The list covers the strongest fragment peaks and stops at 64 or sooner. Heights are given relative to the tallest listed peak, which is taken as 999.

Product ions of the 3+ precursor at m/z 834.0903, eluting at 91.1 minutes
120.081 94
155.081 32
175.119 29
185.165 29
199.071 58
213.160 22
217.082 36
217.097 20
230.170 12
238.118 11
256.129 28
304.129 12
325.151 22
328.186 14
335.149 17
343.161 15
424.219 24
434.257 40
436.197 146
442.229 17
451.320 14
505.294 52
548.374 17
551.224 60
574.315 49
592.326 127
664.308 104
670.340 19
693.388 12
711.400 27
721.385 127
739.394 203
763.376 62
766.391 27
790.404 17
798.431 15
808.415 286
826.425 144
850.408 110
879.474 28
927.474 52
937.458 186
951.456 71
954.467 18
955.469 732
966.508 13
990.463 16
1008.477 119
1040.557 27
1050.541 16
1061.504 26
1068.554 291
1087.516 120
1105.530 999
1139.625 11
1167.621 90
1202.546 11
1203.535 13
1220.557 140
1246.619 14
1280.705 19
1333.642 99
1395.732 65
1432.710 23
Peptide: (+304.21)-EASFSELVLDPGTSVIDTC(+57.02)R 0.99
Formula: C101[13C]7H175N25[15N]2O38S
Calculated monoisotopic mass: 2499.2488 Da
Mass error: +0.1 ppm
Share of listed intensity explained: 95%
Cleavages seen: 19 of 19
Protein: Tyrosine--tRNA ligase, mitochondrial (Yars2, Q5I0L3)
Residues: 389-408
Organism: Rattus norvegicus
Neutral mass: 2499.249 Da
Order not fixed by the main ion series: none
Fragment assignments: {"imm(F)": 120.081, "internal PG": 155.081, "y(1)": 175.119, "internal LV-CO": 185.165, "internal SE-H2O": 199.071, "internal LV": 213.160, "internal SE": 217.082, "internal PGT-H2O": 238.118, "internal PGT": 256.129, "internal VLD": 328.186, "y(2)": 335.149, "internal PGTS": 343.161, "b(1)": 434.257, "y(3)": 436.197, "internal PGTSV": 442.229, "b(2)": 505.294, "y(4)": 551.224, "b(3)-H2O": 574.315, "b(3)": 592.326, "y(5)": 664.308, "a(4)": 711.400, "b(4)-H2O": 721.385, "b(4)": 739.394, "y(6)": 763.376, "a(5)": 798.431, "b(5)-H2O": 808.415, "b(5)": 826.425, "y(7)": 850.408, "a(6)": 927.474, "b(6)-H2O": 937.458, "y(8)": 951.456, "b(6)": 955.469, "y(9)-H2O": 990.463, "y(9)": 1008.477, "a(7)": 1040.557, "b(7)-H2O": 1050.541, "b(7)": 1068.554, "y(10)-H2O": 1087.516, "y(10)": 1105.530, "a(8)": 1139.625, "b(8)": 1167.621, "y(11)-H2O": 1202.546, "y(11)-NH3": 1203.535, "y(11)": 1220.557, "b(9)": 1280.705, "y(12)": 1333.642, "b(10)": 1395.732, "y(13)": 1432.710}

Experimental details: Species: Rattus norvegicus. The sample: material: hippocampus; time: young adult (8 weeks old at start); tmt mix: ethanol gavage and water gavage rats; fraction: 19. The proteins underwent trypsin digestion. Acquisition was done on Q Exactive HF.